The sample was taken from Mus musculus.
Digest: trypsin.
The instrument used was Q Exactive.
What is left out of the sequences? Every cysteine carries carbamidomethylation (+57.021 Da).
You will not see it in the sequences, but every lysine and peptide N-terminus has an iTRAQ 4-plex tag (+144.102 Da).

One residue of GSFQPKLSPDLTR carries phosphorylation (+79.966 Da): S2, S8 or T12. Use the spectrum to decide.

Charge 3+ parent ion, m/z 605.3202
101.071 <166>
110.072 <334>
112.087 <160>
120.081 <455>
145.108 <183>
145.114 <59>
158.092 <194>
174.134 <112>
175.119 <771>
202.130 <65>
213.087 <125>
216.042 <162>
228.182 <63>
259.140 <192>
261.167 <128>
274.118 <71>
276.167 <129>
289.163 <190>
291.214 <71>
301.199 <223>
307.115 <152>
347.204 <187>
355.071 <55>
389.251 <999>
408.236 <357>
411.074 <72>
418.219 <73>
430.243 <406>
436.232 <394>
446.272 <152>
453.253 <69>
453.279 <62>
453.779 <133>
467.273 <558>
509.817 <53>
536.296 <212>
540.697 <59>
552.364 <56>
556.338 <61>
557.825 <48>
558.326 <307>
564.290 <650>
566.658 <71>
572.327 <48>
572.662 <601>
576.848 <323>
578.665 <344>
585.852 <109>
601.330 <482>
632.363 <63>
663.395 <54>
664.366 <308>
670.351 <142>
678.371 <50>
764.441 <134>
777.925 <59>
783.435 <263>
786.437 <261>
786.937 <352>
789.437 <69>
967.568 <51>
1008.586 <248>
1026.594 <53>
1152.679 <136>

The modified residue is S8: GSFQPKLS[Phospho]PDLTR. Ion(s) y2 at 276.167, y3 at 389.251 and y5 at 601.330: match for S8, no match for T12. b3 at 436.232, b6^2 at 467.273 and b4 at 564.290 will fit S8 but will not fit S2.

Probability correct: 0.99
Fragment annotation: 389.251 (y3), 175.119 (y1), 564.290 (b4), 572.662 (parent-H3PO4^3), 467.273 (b6^2), 601.330 (y5), 120.081 (immonium F), 436.232 (b3), 408.236 (a3), 576.848 (y9-H3PO4^2), 664.366 (b10-H3PO4^2), 558.326 (b8-H3PO4^2), 783.435 (y7-H3PO4), 536.296 (a4), 158.092 (y1-NH3), 259.140 (y2-NH3), 289.163 (b2), 145.108 (whole tag), 101.071 (immonium Q), 112.087 (immonium R-NH3), 670.351 (y6-H3PO4), 1152.679 (y9-H3PO4), 276.167 (y2), 261.167 (a2), 213.087 (int(PD)), 174.134 (a1), 418.219 (b3-H2O), 202.130 (b1)